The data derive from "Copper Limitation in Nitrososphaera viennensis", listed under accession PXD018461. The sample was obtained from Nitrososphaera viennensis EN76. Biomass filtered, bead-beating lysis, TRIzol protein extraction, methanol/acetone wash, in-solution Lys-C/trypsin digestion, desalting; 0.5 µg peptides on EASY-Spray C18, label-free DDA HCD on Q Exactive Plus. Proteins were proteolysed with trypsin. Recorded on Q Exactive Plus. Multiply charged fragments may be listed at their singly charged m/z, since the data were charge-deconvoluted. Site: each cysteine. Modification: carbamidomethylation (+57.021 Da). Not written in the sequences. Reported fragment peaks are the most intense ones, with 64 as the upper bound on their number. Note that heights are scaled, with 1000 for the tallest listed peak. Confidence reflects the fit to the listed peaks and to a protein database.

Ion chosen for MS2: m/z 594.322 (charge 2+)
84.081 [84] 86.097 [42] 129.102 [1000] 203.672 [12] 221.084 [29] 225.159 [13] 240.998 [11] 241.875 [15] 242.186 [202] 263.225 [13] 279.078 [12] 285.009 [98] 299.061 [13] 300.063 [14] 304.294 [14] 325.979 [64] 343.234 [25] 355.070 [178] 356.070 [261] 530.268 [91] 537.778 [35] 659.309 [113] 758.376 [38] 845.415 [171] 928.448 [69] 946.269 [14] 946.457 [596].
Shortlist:
1. LKTSVEGNSPR 99%
Calculated mass: 1186.6306 Da
Explained intensity: 46%
Protein: Uncharacterized protein (NVIE_014250, A0A060HK41)
Residues: 104-114
Order not shown by the fragments: G7-R11
Annotated peaks:
530.268  y5
659.309  y6
758.376  y7
845.415  y8
946.457  y9
537.778  y10++
242.186  b2
343.234  b3
928.448  y9-H2O
225.159  b2-NH3
84.081  imm. K-NH3
86.097  imm. L/I